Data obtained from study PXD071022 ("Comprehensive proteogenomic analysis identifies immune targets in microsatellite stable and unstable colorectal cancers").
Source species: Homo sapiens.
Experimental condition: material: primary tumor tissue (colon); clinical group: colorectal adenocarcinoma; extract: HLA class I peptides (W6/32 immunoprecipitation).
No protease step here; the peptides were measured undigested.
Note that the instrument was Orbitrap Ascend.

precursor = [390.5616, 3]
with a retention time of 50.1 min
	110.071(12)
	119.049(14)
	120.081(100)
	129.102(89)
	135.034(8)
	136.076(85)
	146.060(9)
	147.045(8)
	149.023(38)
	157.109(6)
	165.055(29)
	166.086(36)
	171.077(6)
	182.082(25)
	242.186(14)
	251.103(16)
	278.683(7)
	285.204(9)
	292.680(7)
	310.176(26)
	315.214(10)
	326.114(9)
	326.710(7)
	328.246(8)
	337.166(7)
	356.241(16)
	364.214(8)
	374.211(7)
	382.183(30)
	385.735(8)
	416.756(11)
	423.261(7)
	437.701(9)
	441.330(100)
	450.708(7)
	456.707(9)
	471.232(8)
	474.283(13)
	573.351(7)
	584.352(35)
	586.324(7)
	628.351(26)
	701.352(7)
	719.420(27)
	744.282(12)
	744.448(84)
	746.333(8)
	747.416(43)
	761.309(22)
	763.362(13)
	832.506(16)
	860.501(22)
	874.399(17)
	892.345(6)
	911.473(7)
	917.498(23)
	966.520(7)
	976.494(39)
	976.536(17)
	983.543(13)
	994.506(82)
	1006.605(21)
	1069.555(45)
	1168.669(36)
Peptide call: RKAIDYIKY
Reliability: 99%
Not ruled out: none found
Molecular formula: C55H88N14O14 | Precursor mass error: +2.2 ppm | Explained intensity: 24% | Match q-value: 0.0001 | Order not fixed by the main ion series: R1-K2
Fragment assignments:
	110.071(12) (n/a)
	119.049(14) (n/a)
	120.081(100) (n/a)
	129.102(89) (n/a)
	135.034(8) (n/a)
	136.076(85) (imm Y)
	146.060(9) (n/a)
	147.045(8) (n/a)
	149.023(38) (n/a)
	157.109(6) (n/a)
	165.055(29) (n/a)
	166.086(36) (n/a)
	171.077(6) (n/a)
	182.082(25) (y1)
	242.186(14) (n/a)
	251.103(16) (n/a)
	278.683(7) (n/a)
	285.204(9) (b2)
	292.680(7) (b5++)
	310.176(26) (y2)
	315.214(10) (n/a)
	326.114(9) (n/a)
	326.710(7) (n/a)
	328.246(8) (a3)
	337.166(7) (n/a)
	356.241(16) (b3)
	364.214(8) (n/a)
	374.211(7) (b6++)
	382.183(30) (n/a)
	385.735(8) (n/a)
	416.756(11) (n/a)
	423.261(7) (y3)
	437.701(9) (n/a)
	441.330(100) (n/a)
	450.708(7) (n/a)
	456.707(9) (n/a)
	471.232(8) (n/a)
	474.283(13) (n/a)
	573.351(7) (n/a)
	584.352(35) (b5)
	586.324(7) (y4)
	628.351(26) (n/a)
	701.352(7) (y5)
	719.420(27) (a6)
	744.282(12) (n/a)
	744.448(84) (n/a)
	746.333(8) (n/a)
	747.416(43) (b6)
	761.309(22) (n/a)
	763.362(13) (n/a)
	832.506(16) (a7)
	860.501(22) (b7)
	874.399(17) (n/a)
	892.345(6) (n/a)
	911.473(7) (n/a)
	917.498(23) (n/a)
	966.520(7) (n/a)
	976.494(39) (n/a)
	976.536(17) (n/a)
	983.543(13) (n/a)
	994.506(82) (n/a)
	1006.605(21) (n/a)
	1069.555(45) (n/a)
	1168.669(36) (n/a)